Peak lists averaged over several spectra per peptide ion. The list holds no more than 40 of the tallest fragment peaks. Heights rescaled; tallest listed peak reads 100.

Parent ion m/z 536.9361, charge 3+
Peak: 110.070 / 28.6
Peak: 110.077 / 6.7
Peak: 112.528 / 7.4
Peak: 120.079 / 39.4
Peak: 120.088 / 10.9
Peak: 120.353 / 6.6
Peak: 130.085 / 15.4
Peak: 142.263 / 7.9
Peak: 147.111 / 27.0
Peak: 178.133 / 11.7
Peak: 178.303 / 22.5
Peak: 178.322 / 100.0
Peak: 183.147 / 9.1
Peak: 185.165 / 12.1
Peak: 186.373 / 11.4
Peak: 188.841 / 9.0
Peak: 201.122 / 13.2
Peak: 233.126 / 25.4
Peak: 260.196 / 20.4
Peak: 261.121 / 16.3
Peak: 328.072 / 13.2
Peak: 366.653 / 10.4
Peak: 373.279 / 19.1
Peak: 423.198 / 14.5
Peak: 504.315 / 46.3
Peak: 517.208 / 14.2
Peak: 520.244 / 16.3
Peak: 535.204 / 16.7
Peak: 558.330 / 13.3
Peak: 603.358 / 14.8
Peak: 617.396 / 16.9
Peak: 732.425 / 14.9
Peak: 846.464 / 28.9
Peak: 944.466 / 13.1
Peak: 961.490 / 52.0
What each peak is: 147.11 y1, 260.20 y2, 373.28 y3, 504.32 y4, 617.40 y5, 732.43 y6, 846.46 y7, 961.49 y8, 535.20 b5, 130.09 y1-NH3, 944.47 y8-NH3, 120.08 immonium F
ID: FN[Deamidated]GNTLDNDIMLIK, probability 90%; or FNGN[Deamidated]TLDNDIMLIK, probability 5%
Too few site-determining ions to place the modification firmly.
Elemental formula: C70H113N17O24S; Calculated monoisotopic mass: 1607.7865 Da; Bonds covered: 9 of 13

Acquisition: Sample origin: Escherichia coli. The data were collected using HCD fragmentation.